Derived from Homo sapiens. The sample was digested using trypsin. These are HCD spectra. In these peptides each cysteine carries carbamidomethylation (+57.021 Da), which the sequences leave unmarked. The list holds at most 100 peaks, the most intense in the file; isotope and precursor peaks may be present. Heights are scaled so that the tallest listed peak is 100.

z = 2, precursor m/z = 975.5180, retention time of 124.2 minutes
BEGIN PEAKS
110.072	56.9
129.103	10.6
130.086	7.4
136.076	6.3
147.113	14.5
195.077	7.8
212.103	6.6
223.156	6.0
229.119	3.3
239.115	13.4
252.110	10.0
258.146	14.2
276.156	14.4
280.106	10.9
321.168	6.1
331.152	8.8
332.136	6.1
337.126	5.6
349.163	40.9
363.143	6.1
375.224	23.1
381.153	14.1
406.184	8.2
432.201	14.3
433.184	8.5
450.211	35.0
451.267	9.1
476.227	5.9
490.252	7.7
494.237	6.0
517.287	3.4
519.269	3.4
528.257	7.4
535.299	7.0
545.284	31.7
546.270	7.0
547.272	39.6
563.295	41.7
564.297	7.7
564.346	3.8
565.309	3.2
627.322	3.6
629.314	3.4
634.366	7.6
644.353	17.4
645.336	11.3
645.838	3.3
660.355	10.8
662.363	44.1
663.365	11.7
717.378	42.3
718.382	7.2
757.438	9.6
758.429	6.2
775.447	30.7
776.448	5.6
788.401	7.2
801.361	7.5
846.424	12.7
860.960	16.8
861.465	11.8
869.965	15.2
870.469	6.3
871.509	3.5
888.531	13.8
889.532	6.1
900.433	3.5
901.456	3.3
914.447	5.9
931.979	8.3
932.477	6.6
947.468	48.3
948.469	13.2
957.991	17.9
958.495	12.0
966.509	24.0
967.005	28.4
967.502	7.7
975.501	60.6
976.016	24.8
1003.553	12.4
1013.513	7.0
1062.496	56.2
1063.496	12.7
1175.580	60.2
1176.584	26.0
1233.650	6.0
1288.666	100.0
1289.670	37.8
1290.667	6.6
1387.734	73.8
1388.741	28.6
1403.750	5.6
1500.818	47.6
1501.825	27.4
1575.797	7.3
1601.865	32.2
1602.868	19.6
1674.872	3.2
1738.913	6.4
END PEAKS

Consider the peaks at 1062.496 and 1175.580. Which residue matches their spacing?
With a residue mass of 113.084, leucine or isoleucine (L/I) matches the gap of 113.084.

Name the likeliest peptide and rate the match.
PNHTLVLLDTEGLGDVEK
Confidence in the match: 0.99
Alternatives: -

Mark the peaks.
imm. H at 110.07 | y1-H2O+ at 129.10 | y1-NH3+ at 130.09 | y1+ at 147.11 | b2-NH3+ at 195.08 | b2+ at 212.10 | int LD at 229.12 | int HT at 239.12 | int NH at 252.11 | y2-H2O+ at 258.15 | y2+ at 276.16 | a3+ at 321.17 | b3-H2O+ at 331.15 | b3-NH3+ at 332.14 | b3+ at 349.16 | y3+ at 375.22 | b4-H2O+ at 432.20 | b4-NH3+ at 433.18 | b4+ at 450.21 | int HTLV at 451.27 | y4+ at 490.25 | a5+ at 535.30 | b5-H2O+ at 545.28 | b5-NH3+ at 546.27 | y5+ at 547.27 | b5+ at 563.30 | b5+ iso1 at 564.30 | a6+ at 634.37 | b6-H2O+ at 644.35 | b6-NH3+ at 645.34 | y6+ at 660.36 | b6+ at 662.36 | b6+ iso1 at 663.37 | y7+ at 717.38 | y7+ iso1 at 718.38 | b7-H2O+ at 757.44 | b7+ at 775.45 | b7+ iso1 at 776.45 | b15++ at 788.40 | y8+ at 846.42 | y16-H2O++ at 860.96 | y16-H2O++ iso1 at 861.47 | y16++ at 869.97 | y16++ iso1 at 870.47 | b8-NH3+ at 871.51 | b8+ at 888.53 | b8+ iso1 at 889.53 | y9+ at 947.47 | y9+ iso1 at 948.47 | precursor-H2O++ at 966.51 | precursor-H2O++ iso1 at 967.01 | precursor-H2O++ iso2 at 967.50 | b9+ at 1003.55 | y10+ at 1062.50 | y10+ iso1 at 1063.50 | y11+ at 1175.58 | y11+ iso1 at 1176.58 | b11+ at 1233.65 | y12+ at 1288.67 | y12+ iso1 at 1289.67 | y12+ iso2 at 1290.67 | y13+ at 1387.73 | y13+ iso1 at 1388.74 | b13+ at 1403.75 | y14+ at 1500.82 | y14+ iso1 at 1501.83 | b15+ at 1575.80 | y15+ at 1601.87 | y15+ iso1 at 1602.87 | b16+ at 1674.87 | y16+ at 1738.91

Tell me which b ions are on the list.
b2, b3, b4, b5, b6, b7, b8, b9, b11, b13, b15 and b16.